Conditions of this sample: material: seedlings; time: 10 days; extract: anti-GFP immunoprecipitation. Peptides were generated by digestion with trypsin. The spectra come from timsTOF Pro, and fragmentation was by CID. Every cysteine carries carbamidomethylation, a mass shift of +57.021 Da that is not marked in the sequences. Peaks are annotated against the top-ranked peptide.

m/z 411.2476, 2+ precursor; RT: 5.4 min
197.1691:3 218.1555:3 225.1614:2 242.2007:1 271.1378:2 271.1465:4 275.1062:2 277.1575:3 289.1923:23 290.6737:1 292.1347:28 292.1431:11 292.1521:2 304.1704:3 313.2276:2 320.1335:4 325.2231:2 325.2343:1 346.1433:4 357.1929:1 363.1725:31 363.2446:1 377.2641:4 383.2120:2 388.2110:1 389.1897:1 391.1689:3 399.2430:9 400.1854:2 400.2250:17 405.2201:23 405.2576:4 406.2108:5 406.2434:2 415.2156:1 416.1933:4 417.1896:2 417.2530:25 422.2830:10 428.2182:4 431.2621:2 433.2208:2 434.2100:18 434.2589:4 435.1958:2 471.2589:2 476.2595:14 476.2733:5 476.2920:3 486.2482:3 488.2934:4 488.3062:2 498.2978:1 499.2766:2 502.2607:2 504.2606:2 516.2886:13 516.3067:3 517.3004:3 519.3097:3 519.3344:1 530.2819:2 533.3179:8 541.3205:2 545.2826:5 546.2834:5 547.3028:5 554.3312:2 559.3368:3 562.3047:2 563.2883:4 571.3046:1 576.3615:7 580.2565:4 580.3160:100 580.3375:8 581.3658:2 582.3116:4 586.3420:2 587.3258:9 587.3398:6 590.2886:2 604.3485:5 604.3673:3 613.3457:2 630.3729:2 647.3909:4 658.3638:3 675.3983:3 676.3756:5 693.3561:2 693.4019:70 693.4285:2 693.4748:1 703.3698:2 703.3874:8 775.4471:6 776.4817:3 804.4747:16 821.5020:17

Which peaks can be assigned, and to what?
  580.3160 y5
  693.4019 y6
  363.1725 internal YQA
  292.1347 internal YQ
  417.2530 y4
  405.2201 internal IYQ
  289.1923 y3
  434.2100 internal YQAA
  400.2250 y4-NH3
  821.5020 parent
  476.2595 internal IYQA
  516.2886 b4-NH3
  399.2430 y4-H2O
  587.3258 b5-NH3
  533.3179 b4
  576.3615 a5
  676.3756 y6-NH3
  604.3485 b5
  405.2576 b3
  377.2641 a3
  563.2883 y5-NH3
  271.1465 internal QAA
  658.3638 b6-NH3
  218.1555 y2
  277.1575 internal IY
  675.3983 b6
  225.1614 b2-NH3
  586.3420 b5-H2O

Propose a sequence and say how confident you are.
* KIYQAAK: 0.99

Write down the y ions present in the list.
y2, y3, y4, y5 and y6.

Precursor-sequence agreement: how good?
-0.1 ppm, based on a calculated m/z of 411.2476.

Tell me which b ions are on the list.
b3, b4, b5 and b6.

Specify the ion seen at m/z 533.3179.
m/z 533.3179 = b4; the first 4 residues (KIYQ), charge 1+.